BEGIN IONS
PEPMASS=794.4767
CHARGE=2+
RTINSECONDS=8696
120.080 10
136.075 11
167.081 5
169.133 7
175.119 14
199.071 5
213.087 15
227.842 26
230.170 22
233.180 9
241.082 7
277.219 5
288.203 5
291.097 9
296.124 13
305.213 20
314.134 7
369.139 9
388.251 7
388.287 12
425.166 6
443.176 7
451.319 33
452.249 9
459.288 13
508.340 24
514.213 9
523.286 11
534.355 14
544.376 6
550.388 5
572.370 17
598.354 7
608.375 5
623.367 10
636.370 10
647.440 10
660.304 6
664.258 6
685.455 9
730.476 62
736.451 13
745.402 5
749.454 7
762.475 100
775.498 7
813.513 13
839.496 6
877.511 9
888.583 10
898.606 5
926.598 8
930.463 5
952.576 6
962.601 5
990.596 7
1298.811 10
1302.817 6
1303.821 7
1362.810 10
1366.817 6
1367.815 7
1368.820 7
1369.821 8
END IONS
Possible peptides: {"(+304.21)-M(+15.99)AILQIM(+15.99)K(+304.21)": "very likely, 90%"}
Elemental formula: C58[13C]14H128N12[15N]4O18S2
Bond coverage: 7 of 7
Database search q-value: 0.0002
Protein's organism: Homo sapiens
Residues the ladder does not order: none
Peak assignments: whole tag (305.213); y1 (451.319); b1 (452.249); b2-CH4SO (459.288); b2 (523.286); y2-CH4SO (534.355); b3-CH4SO (572.370); y2 (598.354); a3 (608.375); b3 (636.370); y3-CH4SO (647.440); b4-CH4SO (685.455); b4 (749.454); parent-CH4SO²⁺ (762.475); y4-CH4SO (775.498); b5-CH4SO (813.513); y4 (839.496); b5 (877.511); y5-CH4SO (888.583); b6-CH4SO (926.598); y5 (952.576); a6 (962.601); b6 (990.596)

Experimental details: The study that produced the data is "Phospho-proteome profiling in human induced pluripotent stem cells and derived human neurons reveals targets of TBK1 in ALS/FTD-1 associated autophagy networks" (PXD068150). The material is from Homo sapiens. Recorded for this sample: method: TMTpro 18-plex, Orbitrap HCD MS2. The digestion used trypsin. Fragmentation | HCD.